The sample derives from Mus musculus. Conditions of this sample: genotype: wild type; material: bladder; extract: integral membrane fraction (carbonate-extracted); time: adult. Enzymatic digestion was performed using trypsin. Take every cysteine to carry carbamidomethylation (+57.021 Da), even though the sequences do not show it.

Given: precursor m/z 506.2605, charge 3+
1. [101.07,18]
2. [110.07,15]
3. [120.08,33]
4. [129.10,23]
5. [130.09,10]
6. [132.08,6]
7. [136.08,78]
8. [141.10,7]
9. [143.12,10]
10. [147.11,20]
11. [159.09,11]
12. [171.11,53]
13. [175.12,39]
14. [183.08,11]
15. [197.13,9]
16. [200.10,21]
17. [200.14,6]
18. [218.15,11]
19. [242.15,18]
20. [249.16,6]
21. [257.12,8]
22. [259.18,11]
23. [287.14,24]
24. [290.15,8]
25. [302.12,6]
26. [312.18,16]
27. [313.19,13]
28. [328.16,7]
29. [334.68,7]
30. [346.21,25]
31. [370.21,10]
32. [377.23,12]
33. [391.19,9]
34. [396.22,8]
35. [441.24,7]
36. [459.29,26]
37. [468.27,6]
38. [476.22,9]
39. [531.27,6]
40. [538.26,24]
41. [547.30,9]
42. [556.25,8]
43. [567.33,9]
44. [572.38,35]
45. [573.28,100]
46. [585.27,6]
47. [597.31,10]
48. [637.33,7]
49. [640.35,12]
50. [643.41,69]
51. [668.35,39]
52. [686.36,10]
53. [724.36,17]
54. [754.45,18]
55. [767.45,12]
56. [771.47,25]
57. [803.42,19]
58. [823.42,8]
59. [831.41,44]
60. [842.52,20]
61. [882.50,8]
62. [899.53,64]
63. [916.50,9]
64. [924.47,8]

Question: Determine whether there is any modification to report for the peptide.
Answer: No modification to report.

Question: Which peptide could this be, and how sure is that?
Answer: RPQSQAYIPWDR
Match probability: 0.99

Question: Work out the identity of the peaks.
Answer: immonium Q at 101.07, immonium Y at 136.08, immonium W at 159.09, y1 at 175.12, y4^2 at 287.14, y2 at 290.15, b6^2 at 334.68, y3 at 476.22, y4-17 at 556.25, y4 at 573.28, b5 at 597.31, a6 at 640.35, b6 at 668.35, y5 at 686.36, a7 at 803.42, b7 at 831.41
Probably mixed in: LGAQALLGAAK/2 at m/z 506.81, with y1 at 147.11, b2 at 171.11, y2 at 218.15, b3 at 242.15, y4 at 346.21, b4 at 370.21, b5 at 441.24, y5 at 459.29, y6 at 572.38, y7 at 643.41, y8 at 771.47, y10 at 899.53